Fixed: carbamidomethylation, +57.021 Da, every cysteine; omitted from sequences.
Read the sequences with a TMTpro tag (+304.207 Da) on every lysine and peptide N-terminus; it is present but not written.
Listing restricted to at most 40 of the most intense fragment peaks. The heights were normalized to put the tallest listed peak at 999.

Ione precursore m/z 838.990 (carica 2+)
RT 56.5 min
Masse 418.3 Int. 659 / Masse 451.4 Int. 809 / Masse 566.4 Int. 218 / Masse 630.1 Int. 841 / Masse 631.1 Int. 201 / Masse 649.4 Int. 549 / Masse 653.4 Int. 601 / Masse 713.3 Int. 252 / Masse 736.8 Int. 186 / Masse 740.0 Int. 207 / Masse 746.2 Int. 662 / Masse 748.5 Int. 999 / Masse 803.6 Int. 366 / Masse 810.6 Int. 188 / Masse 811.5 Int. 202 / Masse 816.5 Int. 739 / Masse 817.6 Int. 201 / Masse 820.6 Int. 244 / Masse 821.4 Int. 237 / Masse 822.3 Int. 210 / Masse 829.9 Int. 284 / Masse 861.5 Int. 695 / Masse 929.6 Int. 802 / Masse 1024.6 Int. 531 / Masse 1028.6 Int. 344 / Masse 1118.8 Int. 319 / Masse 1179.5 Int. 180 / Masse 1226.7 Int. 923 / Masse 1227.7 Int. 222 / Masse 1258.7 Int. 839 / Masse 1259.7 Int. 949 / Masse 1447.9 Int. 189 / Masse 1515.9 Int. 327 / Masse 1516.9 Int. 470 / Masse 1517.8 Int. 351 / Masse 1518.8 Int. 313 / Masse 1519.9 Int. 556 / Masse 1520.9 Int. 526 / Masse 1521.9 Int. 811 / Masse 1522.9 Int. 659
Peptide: GSSLVLYSDK
Probability: 99%
Explained intensity: 42%; Backbone bonds with an ion: 6 of 9; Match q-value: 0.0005; Source protein: Sphingosine-1-phosphate lyase 1 (SGPL1, O95470); Measured neutral mass: 1675.965 Da; Order not shown by the fragments: G1-L4
Fragment assignments:
451.4	y1
566.4	y2
649.4	b4
653.4	y3
748.5	b5
816.5	y4
817.6	y4 M+1
829.9	precursor-H2O 2+
861.5	b6
929.6	y5
1024.6	b7
1028.6	y6
1226.7	b9
1227.7	b9 M+1

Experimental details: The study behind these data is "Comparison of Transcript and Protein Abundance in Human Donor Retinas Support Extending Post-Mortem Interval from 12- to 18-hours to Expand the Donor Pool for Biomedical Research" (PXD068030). Source organism: Homo sapiens. The sample: material: retina (macular punch inferior to fovea); mixed in multiplex: post-mortem interval 12 h and 18 h, 7 donors; fraction: high pH fraction 30% acetonitrile. Enzyme: trypsin. Instrument and fragmentation method: Orbitrap Eclipse, CID. Low-resolution MS/MS; allow 0.5 m/z on fragment masses.